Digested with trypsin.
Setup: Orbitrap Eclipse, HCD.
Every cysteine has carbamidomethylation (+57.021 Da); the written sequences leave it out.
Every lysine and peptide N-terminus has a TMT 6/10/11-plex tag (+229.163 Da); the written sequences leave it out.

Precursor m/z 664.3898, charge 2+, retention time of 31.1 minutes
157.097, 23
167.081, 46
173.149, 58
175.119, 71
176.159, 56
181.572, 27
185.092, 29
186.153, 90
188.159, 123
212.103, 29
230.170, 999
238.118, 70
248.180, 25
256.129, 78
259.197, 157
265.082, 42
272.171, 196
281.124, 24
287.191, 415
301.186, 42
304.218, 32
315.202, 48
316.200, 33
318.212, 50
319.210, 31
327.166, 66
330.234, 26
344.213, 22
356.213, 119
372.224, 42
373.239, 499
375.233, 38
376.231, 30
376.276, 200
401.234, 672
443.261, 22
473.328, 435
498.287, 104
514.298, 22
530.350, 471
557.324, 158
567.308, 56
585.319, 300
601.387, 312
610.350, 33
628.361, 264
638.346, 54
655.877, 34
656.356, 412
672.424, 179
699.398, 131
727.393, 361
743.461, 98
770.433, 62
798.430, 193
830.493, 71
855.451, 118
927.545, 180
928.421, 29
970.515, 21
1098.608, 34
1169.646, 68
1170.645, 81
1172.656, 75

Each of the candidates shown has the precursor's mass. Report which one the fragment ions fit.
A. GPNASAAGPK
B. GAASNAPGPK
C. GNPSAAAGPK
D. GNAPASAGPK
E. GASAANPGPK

C, GNPSAAAGPK.

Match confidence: confident, 99%
Assignments: y1+ (376.276); y2+ (473.328); y3+ (530.350); y4+ (601.387); y5+ (672.424); y6+ (743.461); y7+ (830.493); y8+ (927.545); b1+ (287.191); b2+ (401.234); b3+ (498.287); b4+ (585.319); b5+ (656.356); b6+ (727.393); b7+ (798.430); b8+ (855.451); b4-H2O+ (567.308); b5-H2O+ (638.346); a1+ (259.197); a2+ (373.239); a4+ (557.324); a5+ (628.361); a6+ (699.398); a7+ (770.433); precursor-NH3++ (655.877); int(PS-CO) (157.097); int(PS-H2O) (167.081); int(PS) (185.092); int(NP) (212.103); int(PSA-H2O) (238.118); int(PSA) (256.129); int(PSAA) (327.166); intact tag (230.170)